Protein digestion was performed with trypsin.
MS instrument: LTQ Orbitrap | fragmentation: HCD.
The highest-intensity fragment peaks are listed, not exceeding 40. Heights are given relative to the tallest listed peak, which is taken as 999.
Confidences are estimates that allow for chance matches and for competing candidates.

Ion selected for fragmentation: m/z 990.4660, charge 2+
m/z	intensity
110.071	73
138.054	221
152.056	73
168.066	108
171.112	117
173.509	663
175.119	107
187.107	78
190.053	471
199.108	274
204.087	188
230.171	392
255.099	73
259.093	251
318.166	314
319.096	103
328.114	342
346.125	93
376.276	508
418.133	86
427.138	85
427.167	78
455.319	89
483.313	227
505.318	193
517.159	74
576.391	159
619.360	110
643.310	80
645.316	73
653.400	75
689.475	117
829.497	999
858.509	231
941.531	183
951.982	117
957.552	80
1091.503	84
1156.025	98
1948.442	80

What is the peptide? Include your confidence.
(+42.01)-M(+15.99)EESVNQM(+15.99)QPLNEK(+229.16)
Posterior probability: 99%

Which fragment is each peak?
376.28 = y1 +K(+229.16); 505.32 = y2 +E; 619.36 = y3 +N; 829.50 = y5 +PL; 957.55 = y6 +Q; 190.05 = b1 +(+42.01)-M(+15.99); 319.10 = b2 +E; 255.10 = b2-CH4SO; 517.16 = b4-H2O; 328.11 = int(EES-H2O); 346.13 = int(EES); 230.17 = whole tag